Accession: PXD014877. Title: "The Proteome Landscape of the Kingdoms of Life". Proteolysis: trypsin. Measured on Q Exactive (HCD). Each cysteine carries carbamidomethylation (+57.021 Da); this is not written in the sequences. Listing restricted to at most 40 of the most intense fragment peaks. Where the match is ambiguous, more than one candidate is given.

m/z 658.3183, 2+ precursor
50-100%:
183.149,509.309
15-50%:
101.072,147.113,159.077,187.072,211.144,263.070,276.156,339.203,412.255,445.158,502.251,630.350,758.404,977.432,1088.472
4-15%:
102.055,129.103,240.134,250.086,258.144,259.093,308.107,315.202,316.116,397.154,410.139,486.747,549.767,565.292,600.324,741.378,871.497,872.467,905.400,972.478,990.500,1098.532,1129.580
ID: GEEEIQKPEEK [good, 90%]
Molecular formula: C55H90N14O23
Intensity explained: 35%
Measured neutral mass: 1314.622 Da
Residues whose order the peaks leave open: G1-E2, P8-E9
Annotated peaks: 101.07 imm. Q; 102.06 imm. E; 129.10 y1-H2O; 147.11 y1; 159.08 a2; 187.07 b2; 258.14 y2-H2O; 276.16 y2; 316.12 b3; 445.16 b4; 502.25 y4; 565.29 y9++; 630.35 y5; 741.38 y6-NH3; 758.40 y6; 871.50 y7; 1129.58 y9